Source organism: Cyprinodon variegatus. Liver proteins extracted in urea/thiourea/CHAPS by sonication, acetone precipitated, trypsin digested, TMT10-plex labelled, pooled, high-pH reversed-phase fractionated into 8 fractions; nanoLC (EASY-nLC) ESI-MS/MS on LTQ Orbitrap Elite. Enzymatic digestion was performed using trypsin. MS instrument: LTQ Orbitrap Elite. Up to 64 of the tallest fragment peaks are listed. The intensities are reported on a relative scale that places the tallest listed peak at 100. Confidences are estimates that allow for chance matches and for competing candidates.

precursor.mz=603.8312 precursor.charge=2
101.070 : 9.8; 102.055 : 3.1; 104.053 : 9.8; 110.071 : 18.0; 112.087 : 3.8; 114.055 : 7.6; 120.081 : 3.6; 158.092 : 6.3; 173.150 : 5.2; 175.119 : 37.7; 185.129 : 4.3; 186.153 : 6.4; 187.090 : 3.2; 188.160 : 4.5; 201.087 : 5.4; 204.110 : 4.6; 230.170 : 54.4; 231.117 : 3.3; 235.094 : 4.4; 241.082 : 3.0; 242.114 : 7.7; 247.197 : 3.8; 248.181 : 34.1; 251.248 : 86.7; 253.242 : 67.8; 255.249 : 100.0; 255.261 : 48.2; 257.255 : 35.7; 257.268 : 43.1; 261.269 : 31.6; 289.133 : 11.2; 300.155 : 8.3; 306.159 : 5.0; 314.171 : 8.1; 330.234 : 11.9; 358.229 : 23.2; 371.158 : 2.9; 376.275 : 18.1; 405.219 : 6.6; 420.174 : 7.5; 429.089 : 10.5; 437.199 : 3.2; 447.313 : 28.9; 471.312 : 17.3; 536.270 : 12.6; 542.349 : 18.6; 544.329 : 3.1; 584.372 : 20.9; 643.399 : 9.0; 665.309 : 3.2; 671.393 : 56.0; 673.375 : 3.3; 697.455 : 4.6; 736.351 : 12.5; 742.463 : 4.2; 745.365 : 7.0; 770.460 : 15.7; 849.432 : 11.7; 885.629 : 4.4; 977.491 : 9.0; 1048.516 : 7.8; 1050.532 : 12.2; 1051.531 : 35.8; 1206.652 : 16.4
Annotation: 101.07 [immonium Q] | 102.06 [immonium E] | 104.05 [immonium M] | 112.09 [immonium R-NH3] | 158.09 [y1-NH3] | 175.12 [y1] | 230.17 [tag ion] | 289.13 [y2-NH3] | 300.16 [internal-AEV] | 306.16 [y2] | 314.17 [internal-IAE] | 330.23 [a1] | 358.23 [b1] | 420.17 [y3-NH3] | 437.20 [y3] | 471.31 [b2] | 536.27 [y4] | 542.35 [b3] | 643.40 [a4] | 665.31 [y5] | 671.39 [b4] | 736.35 [y6] | 742.46 [a5] | 770.46 [b5] | 849.43 [y7] | 1206.65 [parent]
Candidate sequences:
- [+229.1629]-QIAEVMMR, confident
Mods: a TMT 6/10/11-plex tag on the N-terminus; Molecular formula: C48[13C]4H92N13[15N]O14S2; Calculated mass: 1205.6463 Da; Explained intensity: 35%; Cleavages seen: 7 of 7; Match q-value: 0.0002; Protein's organism: Cyprinodon variegatus; Neutral mass: 1205.648 Da; Stretches of unproven order: none